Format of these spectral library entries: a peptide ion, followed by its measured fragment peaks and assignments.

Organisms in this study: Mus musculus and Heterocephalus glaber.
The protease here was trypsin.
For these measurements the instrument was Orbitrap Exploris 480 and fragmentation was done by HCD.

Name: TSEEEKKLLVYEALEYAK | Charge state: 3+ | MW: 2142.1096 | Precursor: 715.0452
mz | RelativeIntensity [%] | assignment
115.087 | 5 | 
116.071 | 5 | 
120.081 | 14 | 
129.102 | 48 | y1-H2O+
130.087 | 10 | y1-NH3+
136.076 | 40 | imm Y
137.705 | 5 | 
141.865 | 5 | 
143.082 | 8 | 
147.113 | 22 | y1+
161.092 | 45 | a2+
171.077 | 15 | b2-H2O+
180.369 | 5 | 
185.164 | 7 | internal LV-CO
189.087 | 37 | b2+
199.180 | 7 | 
201.125 | 9 | y2-NH3+
213.160 | 7 | internal LV
217.082 | 9 | internal SE
218.151 | 16 | y2+
227.951 | 68 | 
235.145 | 11 | 
241.082 | 9 | 
257.197 | 6 | internal KK
265.119 | 11 | internal YE-CO
293.114 | 15 | internal YE
300.120 | 17 | b3-H2O+
314.172 | 8 | internal EAL
318.131 | 8 | b3+
331.145 | 6 | 
346.125 | 8 | internal SEE
364.149 | 14 | internal YEA
381.215 | 39 | y3+
385.185 | 10 | 
385.258 | 10 | 
398.518 | 5 | 
473.249 | 10 | b8++
498.273 | 6 | 
510.261 | 28 | y4+
515.793 | 20 | 
529.794 | 9 | b9++
548.292 | 7 | 
551.298 | 6 | 
565.327 | 20 | 
579.323 | 7 | b10++
582.434 | 11 | 
591.321 | 8 | 
606.282 | 6 | 
623.348 | 26 | y5+
646.857 | 8 | 
677.334 | 7 | 
681.689 | 9 | 
684.304 | 7 | 
694.379 | 60 | y6+
705.333 | 8 | 
707.388 | 8 | 
711.485 | 10 | 
721.350 | 6 | 
739.397 | 8 | 
747.427 | 16 | 
758.415 | 7 | 
784.433 | 8 | 
805.415 | 7 | y7-H2O+
814.408 | 9 | b7-H2O+
823.419 | 60 | y7+
825.434 | 7 | 
832.401 | 13 | b7+
840.535 | 8 | 
844.442 | 7 | 
870.484 | 10 | 
875.901 | 6 | 
882.472 | 7 | 
905.006 | 6 | 
945.494 | 18 | b8+
957.517 | 7 | 
964.009 | 7 | 
969.022 | 10 | y16-H2O++
969.537 | 15 | 
978.037 | 8 | y16++
978.528 | 11 | 
986.484 | 100 | y8+
988.499 | 11 | 
1005.512 | 7 | 
1022.042 | 7 | 
1058.576 | 21 | b9+
1085.559 | 28 | y9+
1157.645 | 9 | b10+
1198.634 | 17 | y10+
1311.741 | 8 | y11+
Confidence: 0.99

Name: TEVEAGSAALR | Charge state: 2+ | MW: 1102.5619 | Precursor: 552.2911
mz | RelativeIntensity [%] | assignment
110.071 | 6 | 
120.081 | 4 | 
129.103 | 7 | 
140.071 | 8 | 
168.066 | 5 | 
175.120 | 9 | y1+
185.093 | 6 | 
201.086 | 3 | internal EA
201.124 | 14 | internal EV-CO
203.103 | 53 | a2+
203.125 | 5 | 
227.927 | 12 | 
227.959 | 13 | 
229.120 | 13 | internal EV
231.098 | 90 | b2+
239.114 | 4 | 
272.173 | 9 | 
330.168 | 11 | b3+
430.279 | 6 | y4+
459.208 | 4 | b4+
517.310 | 12 | y5+
574.330 | 58 | y6+
596.438 | 3 | 
645.233 | 4 | 
645.369 | 86 | y7+
685.832 | 4 | 
708.560 | 3 | 
724.875 | 3 | 
756.394 | 8 | y8-H2O+
774.412 | 100 | y8+
784.389 | 3 | 
844.388 | 4 | 
873.479 | 75 | y9+
Confidence: 0.99